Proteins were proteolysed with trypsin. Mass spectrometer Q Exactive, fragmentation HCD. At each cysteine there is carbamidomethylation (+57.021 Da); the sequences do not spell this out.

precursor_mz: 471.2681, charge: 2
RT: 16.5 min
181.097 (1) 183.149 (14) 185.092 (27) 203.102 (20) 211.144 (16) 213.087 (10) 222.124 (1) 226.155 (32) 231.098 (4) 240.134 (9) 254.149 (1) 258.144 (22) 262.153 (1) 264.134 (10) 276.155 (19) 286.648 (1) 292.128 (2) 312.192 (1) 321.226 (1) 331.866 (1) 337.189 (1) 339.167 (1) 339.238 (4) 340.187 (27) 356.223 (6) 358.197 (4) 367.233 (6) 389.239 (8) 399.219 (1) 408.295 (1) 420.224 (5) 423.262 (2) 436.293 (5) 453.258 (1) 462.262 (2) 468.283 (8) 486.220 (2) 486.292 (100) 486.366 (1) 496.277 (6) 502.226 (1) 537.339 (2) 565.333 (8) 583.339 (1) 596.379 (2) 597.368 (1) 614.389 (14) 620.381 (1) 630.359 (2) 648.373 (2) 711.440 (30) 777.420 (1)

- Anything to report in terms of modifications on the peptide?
  Modifications to report: none.

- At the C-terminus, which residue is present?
  That is lysine (K).

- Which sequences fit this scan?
  ETPKPLEK - 99%

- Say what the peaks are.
  y_2 = 276.16, y_3 = 389.24, y_4 = 486.29, y_5 = 614.39, y_6 = 711.44, y_6++ = 356.22, b_2 = 231.10, y_2-H2O = 258.14, y_4-H2O = 468.28, y_5-H2O = 596.38, b_2-H2O = 213.09, b_6-H2O = 648.37, b_7-H2O = 777.42, a_2 = 203.10, precursor-H2O++ = 462.26, int(PL-CO) = 183.15, int(PL) = 211.14, int(PK) = 226.16, int(KPL) = 339.24, int(PLE) = 340.19, int(PKPL) = 436.29, int(PKPLE) = 565.33

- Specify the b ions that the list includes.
  b2.

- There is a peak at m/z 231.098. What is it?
  The peak at m/z 231.098 is assigned to b_2, which represents the first 2 residues (ET), charge 1+.

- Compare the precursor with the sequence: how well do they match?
  Compared with the calculated m/z (471.2687), the error amounts to -1.4 ppm.

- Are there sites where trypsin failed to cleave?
  There are none.